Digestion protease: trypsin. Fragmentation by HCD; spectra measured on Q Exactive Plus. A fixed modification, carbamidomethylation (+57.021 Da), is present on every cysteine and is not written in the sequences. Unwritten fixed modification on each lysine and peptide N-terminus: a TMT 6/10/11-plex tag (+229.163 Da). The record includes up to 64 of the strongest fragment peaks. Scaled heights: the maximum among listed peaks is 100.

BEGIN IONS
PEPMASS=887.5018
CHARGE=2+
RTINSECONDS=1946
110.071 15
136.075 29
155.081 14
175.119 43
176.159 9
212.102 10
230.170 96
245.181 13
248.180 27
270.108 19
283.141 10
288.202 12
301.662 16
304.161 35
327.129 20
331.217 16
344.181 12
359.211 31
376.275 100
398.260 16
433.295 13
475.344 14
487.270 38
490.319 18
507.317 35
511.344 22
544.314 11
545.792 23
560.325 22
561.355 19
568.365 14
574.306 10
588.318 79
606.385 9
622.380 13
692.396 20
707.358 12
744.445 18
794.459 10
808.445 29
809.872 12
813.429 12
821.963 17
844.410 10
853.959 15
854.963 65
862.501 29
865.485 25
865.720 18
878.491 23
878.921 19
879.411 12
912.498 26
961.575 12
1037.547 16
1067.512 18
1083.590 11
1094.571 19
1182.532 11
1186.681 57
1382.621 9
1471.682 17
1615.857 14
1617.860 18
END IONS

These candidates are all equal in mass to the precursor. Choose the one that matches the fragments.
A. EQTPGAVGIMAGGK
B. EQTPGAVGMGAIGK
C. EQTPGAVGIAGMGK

A: EQTPGAVGIMAGGK. b and y ions matched: 13 for A, 10 for B and 11 for C.

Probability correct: 0.99
Peak labels: 376.275 is y(1) | 433.295 is y(2) | 490.319 is y(3) | 561.355 is y(4) | 692.396 is y(5) | 862.501 is y(7) | 961.575 is y(8) | 1186.681 is y(11) | 359.211 is b(1) | 487.270 is b(2) | 588.318 is b(3) | 813.429 is b(6) | 912.498 is b(7) | 331.217 is a(1) | 560.325 is a(3) | 878.491 is p-H2O++ | 230.170 is cleaved tag